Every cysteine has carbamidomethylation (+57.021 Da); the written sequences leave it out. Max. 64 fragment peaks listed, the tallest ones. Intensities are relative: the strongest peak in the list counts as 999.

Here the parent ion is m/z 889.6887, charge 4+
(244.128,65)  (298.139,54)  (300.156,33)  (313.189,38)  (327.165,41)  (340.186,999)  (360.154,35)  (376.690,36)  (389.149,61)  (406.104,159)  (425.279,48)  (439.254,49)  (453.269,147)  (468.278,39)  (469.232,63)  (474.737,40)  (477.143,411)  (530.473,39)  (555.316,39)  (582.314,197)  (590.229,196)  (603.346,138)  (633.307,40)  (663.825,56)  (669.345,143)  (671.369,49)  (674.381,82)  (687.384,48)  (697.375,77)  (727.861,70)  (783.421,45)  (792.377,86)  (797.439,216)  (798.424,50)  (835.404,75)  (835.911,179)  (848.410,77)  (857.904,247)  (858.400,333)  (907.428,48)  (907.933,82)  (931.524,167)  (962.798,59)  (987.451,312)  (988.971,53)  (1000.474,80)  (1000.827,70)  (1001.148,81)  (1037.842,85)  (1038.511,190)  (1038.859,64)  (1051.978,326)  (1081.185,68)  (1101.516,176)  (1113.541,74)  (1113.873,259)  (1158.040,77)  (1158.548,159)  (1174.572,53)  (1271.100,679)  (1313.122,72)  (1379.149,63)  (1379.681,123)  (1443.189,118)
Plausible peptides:
1. FAPELLESKPEIVECVMEQLEHMEENLRR 0.90
Mods: only the fixed ones
Elemental formula: C153H247N41O50S3
Explained intensity: 57%
Taxon: Homo sapiens
Neutral mass: 3554.726 Da
Residues whose order the peaks leave open: F1-E4, E7-K9, P10-E11, L20-E24, E25-R29
Peak identities: 298.139 [APE internal]; 340.186 [PEL internal]; 389.149 [VEC internal]; 439.254 [PEIV internal]; 453.269 [PELL internal]; 468.278 [KPEI internal]; 582.314 [PELLE internal]; 663.825 [y10^2]; 669.345 [b12-NH3^2]; 671.369 [b6]; 687.384 [y5]; 727.861 [y11^2]; 783.421 [b14-NH3^2]; 792.377 [y12^2]; 798.424 [y6-H2O]; 857.904 [y13^2]; 858.400 [y13^2 isotope]; 907.428 [y14^2]; 907.933 [y14^2 isotope]; 987.451 [y15^2]; 1037.842 [y25^3]; 1051.978 [y16^2]; 1101.516 [y17^2]; 1158.040 [y18^2]; 1158.548 [y18^2 isotope]; 1271.100 [y20^2]; 1443.189 [y23^2]

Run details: In terms of species, the sample is from Homo sapiens. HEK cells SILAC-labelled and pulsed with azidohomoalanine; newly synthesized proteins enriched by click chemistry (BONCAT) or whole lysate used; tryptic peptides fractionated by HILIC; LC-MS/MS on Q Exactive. Recorded for this sample: material: cultured cells; fraction: HILIC fraction 13. Proteolysis was carried out with trypsin. Fragmentation method: HCD.